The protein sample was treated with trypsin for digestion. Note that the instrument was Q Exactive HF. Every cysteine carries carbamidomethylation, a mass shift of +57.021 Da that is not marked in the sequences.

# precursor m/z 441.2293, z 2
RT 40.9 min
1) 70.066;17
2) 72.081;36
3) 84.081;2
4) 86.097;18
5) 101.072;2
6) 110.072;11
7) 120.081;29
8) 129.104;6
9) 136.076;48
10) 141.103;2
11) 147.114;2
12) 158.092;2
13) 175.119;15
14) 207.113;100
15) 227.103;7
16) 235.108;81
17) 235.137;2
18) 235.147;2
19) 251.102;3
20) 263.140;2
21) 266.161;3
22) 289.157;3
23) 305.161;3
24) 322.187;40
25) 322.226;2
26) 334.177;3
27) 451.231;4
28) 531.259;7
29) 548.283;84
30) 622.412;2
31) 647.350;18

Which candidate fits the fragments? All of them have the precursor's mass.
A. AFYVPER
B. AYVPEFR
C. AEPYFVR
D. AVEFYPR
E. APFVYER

(B)
The b and y ion matches total 1 for A, 7 for B, 1 for C, 1 for D and 1 for E.

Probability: 0.99
Ions assigned: 70.066 (immonium P), 72.081 (immonium V), 120.081 (immonium F), 136.076 (immonium Y), 158.092 (y1-NH3), 175.119 (y1), 207.113 (a2), 227.103 (internal PE), 235.108 (b2), 263.140 (internal YV), 305.161 (y2-NH3), 322.187 (y2), 334.177 (b3), 451.231 (y3), 531.259 (y4-NH3), 548.283 (y4), 647.350 (y5)